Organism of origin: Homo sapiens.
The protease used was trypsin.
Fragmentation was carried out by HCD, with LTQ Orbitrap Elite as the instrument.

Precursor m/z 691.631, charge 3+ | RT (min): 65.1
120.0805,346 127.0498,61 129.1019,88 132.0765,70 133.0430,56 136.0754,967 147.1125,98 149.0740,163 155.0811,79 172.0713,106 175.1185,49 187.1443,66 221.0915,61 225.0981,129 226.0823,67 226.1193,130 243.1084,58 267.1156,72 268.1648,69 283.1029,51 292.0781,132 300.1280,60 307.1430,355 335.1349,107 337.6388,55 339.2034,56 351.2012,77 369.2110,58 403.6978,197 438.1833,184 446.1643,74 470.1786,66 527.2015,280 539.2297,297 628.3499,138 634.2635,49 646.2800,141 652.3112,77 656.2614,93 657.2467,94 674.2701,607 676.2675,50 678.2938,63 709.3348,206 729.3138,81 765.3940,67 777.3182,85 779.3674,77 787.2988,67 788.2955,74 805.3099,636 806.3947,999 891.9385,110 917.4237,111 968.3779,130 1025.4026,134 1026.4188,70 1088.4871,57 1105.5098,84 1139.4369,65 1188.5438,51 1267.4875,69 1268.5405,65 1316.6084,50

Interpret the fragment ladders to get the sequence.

The precursor at m/z 691.631, charge 3+, has a neutral mass of 2071.871 Da.

y ions, from the C-terminus, starting at water plus a proton (19.018):
y1 147.1125: +128.0947 = K
y2 307.1430: +160.0305 = C(+57.02)
y3 438.1833: +131.0403 = M
y4 539.2297: +101.0464 = T
y5 652.3112: +113.0815 = L/I
y6 709.3348: +57.0236 = G
y7 806.3947: +97.0599 = P
y(n) 1105.5098: +299.1151 = an open gap
MH+ exceeds the last y ion by 967.37, corresponding to an open gap

Start at 1.007 (a proton) and follow the b series from the N-terminus:
b2 225.0981: +224.0908 = possibly H + S
b4 470.1786: +245.0805 = possibly M + N
b5 527.2015: +57.0229 = G
b6 674.2701: +147.0686 = F
b7 805.3099: +131.0398 = M
b8 968.3779: +163.0680 = Y
b9 1025.4026: +57.0247 = G
b10 1139.4369: +114.0343 = N
b11 1267.4875: +128.0506 = Q

Partial sequence: <224.0908><245.0805>GFMYGNQPGLTMC(cam)K. Read L as L or I.

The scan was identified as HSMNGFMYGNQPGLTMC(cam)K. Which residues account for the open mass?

- HS: calculated 224.091, observed 224.0908
- MN: calculated 245.083, observed 245.0805
Total: 2071.874 Da calculated, 2071.871 Da from the precursor.

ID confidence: high
Assigned peaks:
* 120.08 = F immonium
* 129.10 = y1-H2O
* 133.04 = C(cam) immonium
* 136.08 = Y immonium
* 147.11 = y1
* 155.08 = int. PG
* 172.07 = int. NG
* 221.09 = int. YG
* 225.10 = b2
* 226.12 = int. QP
* 243.11 = int. NQ
* 268.16 = int. PGL
* 292.08 = int. MC(cam)
* 300.13 = int. GNQ
* 307.14 = y2
* 335.13 = int. YGN
* 337.64 = b6²⁺
* 369.21 = int. PGLT
* 403.70 = y7²⁺
* 438.18 = y3
* 470.18 = b4
* 527.20 = b5
* 539.23 = y4
* 646.28 = a6
* 652.31 = y5
* 656.26 = b6-H2O
* 657.25 = b6-NH3
* 674.27 = b6
* 709.33 = y6
* 777.32 = a7
* 787.30 = b7-H2O
* 805.31 = b7
* 806.39 = y7
* 917.42 = y8-NH3
* 968.38 = b8
* 1025.40 = b9
* 1088.49 = y10-NH3
* 1105.51 = y10
* 1139.44 = b10
* 1267.49 = b11